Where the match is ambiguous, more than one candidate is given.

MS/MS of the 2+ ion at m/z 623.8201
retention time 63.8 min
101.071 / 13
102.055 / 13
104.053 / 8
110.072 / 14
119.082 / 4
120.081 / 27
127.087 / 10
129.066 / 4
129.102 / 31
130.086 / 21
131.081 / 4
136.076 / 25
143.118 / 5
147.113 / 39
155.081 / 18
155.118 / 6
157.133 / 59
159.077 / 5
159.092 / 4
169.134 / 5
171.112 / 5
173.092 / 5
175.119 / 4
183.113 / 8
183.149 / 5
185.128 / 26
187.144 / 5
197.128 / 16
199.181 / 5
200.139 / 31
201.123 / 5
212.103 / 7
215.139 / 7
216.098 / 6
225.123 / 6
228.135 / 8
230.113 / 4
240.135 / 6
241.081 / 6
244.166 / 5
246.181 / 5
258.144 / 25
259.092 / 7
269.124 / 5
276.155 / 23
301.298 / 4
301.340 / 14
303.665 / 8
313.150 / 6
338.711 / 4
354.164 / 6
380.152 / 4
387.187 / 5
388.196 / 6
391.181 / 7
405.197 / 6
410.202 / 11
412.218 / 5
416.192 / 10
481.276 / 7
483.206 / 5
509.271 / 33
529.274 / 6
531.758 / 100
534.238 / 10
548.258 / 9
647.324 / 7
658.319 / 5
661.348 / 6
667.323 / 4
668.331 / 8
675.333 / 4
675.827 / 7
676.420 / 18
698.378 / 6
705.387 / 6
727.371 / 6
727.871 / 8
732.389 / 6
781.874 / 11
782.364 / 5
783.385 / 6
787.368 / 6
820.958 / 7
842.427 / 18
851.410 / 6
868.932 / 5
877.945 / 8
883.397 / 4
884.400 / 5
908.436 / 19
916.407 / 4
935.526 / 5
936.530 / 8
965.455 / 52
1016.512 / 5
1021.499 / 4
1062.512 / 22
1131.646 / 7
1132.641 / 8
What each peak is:
147.113: y1
276.155: y2
405.197: y3
534.238: y4
647.324: y5
851.410: y7
908.436: y8
965.455: y9
1062.512: y10
531.758: y10^2+
185.128: b2
129.102: y1-H2O
130.086: y1-NH3
258.144: y2-H2O
387.187: y3-H2O
157.133: a2
127.087: int. PG-CO
155.081: int. PG
212.103: int. PGG
241.081: int. EE-H2O
259.092: int. EE
269.124: int. PGGG
416.192: int. PGGGF
529.274: int. PGGGFI
102.055: immonium E
120.081: immonium F
Proposed sequence: ALPGGGFIEEEK, secure
Formula: C56H87N13O19
Calculated monoisotopic mass: 1245.6241 Da
Mass error: +1.2 ppm
Intensity explained: 50%
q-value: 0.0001

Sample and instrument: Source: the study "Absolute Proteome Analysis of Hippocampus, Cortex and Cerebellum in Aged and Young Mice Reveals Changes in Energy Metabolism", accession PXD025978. Origin (species): Mus musculus. Recorded for this sample: strain: C57BL/10J; extract: SDS lysate, MED FASP LysC and trypsin digest. Protease for the digest: trypsin. Instrument: Q Exactive HF (fragmentation by HCD).